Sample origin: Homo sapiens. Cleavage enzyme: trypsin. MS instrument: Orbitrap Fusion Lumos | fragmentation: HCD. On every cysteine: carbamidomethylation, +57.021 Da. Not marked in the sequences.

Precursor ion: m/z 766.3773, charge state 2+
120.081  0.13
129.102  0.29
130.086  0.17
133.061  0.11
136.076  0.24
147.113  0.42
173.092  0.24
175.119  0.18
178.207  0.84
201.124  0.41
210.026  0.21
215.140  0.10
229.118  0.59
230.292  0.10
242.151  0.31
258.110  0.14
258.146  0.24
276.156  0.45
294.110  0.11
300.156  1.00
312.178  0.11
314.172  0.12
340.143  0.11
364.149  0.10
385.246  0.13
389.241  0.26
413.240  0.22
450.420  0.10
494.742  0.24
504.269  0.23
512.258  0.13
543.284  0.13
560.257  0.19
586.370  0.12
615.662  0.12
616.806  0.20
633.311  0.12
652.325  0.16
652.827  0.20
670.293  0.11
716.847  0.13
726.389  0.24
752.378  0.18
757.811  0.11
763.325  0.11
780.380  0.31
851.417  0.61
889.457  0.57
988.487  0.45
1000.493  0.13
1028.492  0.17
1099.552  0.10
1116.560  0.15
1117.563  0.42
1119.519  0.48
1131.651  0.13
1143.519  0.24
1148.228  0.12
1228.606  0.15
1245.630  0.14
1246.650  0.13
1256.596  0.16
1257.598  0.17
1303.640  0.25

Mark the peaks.
y1+ at 147.11; y2+ at 276.16; y3+ at 389.24; y4+ at 504.27; y5+ at 633.31; y6+ at 780.38; y7+ at 851.42; y8++ at 494.74; y9+ at 1119.52; y9++ at 560.26; y10++ at 616.81; y11+ at 1303.64; y11++ at 652.33; y12++ at 716.85; b2+ at 229.12; b3+ at 300.16; b4+ at 413.24; b7+ at 752.38; b9+ at 1028.49; b10+ at 1143.52; b11+ at 1256.60; y1-H2O+ at 129.10; y1-NH3+ at 130.09; y2-H2O+ at 258.15; a2+ at 201.12; a4+ at 385.25; a9+ at 1000.49; a11+ at 1228.61; EAI internal at 314.17; MHA internal at 340.14; immonium F at 120.08; y11++ isotope at 652.83; b11+ isotope at 1257.60

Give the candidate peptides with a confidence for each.
1. VEAIMHAFEN(deam)LEK [confident, 99%]

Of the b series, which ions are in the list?
b2, b3, b4, b7, b9, b10 and b11.

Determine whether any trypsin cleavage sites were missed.
The peptide contains none.

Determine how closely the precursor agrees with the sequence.
Computed m/z 766.3767, giving +0.8 ppm error.